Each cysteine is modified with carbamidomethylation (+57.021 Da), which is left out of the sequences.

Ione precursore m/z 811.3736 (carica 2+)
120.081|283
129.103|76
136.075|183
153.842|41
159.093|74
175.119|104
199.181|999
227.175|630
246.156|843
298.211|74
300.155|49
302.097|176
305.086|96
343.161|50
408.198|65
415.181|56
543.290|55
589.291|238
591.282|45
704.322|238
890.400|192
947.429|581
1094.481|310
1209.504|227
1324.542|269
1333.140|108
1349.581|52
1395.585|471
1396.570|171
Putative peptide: ILADDFGWDVT[Formyl]DAR (0.85)
Modifications: formylation on T11
Calculated monoisotopic mass: 1620.7420 Da
Precursor error: -5.8 ppm
Share of listed intensity explained: 86%
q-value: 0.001
Ion assignments: 120.081 [immonium F], 159.093 [immonium W], 175.119 [y1], 199.181 [a2], 227.175 [b2], 246.156 [y2], 298.211 [b3], 300.155 [LAD internal], 302.097 [ADD internal], 415.181 [LADD internal], 589.291 [y5], 704.322 [y6], 890.400 [y7], 947.429 [y8], 1094.481 [y9], 1209.504 [y10], 1324.542 [y11], 1395.585 [y12]

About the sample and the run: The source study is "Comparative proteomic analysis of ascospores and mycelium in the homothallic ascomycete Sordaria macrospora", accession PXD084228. The sample was obtained from Sordaria macrospora. Sample details: genotype: wild type; medium: SWG medium. Proteins were digested with trypsin. Spectra were acquired by HCD fragmentation; the instrument was Q Exactive HF.